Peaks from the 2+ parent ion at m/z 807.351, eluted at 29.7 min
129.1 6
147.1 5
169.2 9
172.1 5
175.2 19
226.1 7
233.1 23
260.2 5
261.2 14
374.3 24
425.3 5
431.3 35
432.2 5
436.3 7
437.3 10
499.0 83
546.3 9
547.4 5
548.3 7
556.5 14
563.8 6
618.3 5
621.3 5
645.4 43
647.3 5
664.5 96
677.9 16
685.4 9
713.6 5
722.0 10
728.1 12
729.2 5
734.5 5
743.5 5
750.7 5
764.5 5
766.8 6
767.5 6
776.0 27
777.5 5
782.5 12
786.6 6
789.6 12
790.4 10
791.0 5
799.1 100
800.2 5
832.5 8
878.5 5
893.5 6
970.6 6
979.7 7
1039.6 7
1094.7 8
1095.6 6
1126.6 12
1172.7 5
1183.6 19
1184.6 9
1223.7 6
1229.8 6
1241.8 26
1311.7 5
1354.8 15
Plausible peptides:
#1 NGDSEDFFRDQQR [99%]
Modifications: none
Chemical formula: C66H96N22O26
Calculated monoisotopic mass: 1612.6866 Da
Bond coverage: 10 of 12
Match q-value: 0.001
Taxon: Toxoplasma gondii
Neutral mass: 1612.687 Da
Peak annotations:
172.1  b2+
175.2  y1+
374.3  b4+
425.3  y6++
431.3  y3+
432.2  y3+ M+1
499.0  y7++
546.3  y4+
556.5  y8++
618.3  b6+
664.5  y10++
685.4  y5-NH3+
722.0  y11++
832.5  y6-NH3+
1183.6  b10+
1184.6  b10+ M+1
1223.7  y9-NH3+
1311.7  b11+

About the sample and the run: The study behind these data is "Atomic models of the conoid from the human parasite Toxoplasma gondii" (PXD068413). The sample analysed here came from Toxoplasma gondii. The peptides come from proteins digested with trypsin. Acquired on Orbitrap Eclipse. Low-resolution MS/MS; allow 0.5 m/z on fragment masses.